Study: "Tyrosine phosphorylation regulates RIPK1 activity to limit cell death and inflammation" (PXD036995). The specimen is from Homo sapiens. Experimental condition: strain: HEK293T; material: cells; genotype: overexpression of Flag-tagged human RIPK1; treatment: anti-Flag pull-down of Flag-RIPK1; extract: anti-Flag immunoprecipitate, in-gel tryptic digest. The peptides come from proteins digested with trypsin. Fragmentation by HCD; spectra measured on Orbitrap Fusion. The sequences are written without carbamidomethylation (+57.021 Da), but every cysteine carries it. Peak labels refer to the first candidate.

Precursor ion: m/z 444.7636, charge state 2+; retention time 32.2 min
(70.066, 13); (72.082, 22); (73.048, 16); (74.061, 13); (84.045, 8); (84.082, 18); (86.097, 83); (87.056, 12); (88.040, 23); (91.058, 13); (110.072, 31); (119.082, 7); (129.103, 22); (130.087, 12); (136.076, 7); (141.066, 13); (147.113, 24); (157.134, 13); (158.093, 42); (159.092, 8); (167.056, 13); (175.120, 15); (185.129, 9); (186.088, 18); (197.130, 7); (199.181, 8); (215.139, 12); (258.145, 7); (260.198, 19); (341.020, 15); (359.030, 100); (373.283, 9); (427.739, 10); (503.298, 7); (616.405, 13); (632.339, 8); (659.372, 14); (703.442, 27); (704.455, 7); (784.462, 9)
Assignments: y1 +K = 147.113, y2 +L = 260.198, y3 +I = 373.283, y6 +GSV = 616.405, y7 +S = 703.442, b2 +NA = 186.088, y1-H2O = 129.103, y1-NH3 = 130.087, a1 = 87.056, a2 = 158.093, imm. V = 72.082, imm. K-NH3 = 84.082, imm. L/I = 86.097
Leading candidate: NASGSVILK, 99%
Precursor mass error: +5.6 ppm
Matched intensity: 44%
Bond coverage: 5 of 8
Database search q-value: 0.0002
Observed mass: 887.513 Da
Residues the ladder does not order: N1-A2, G4-V6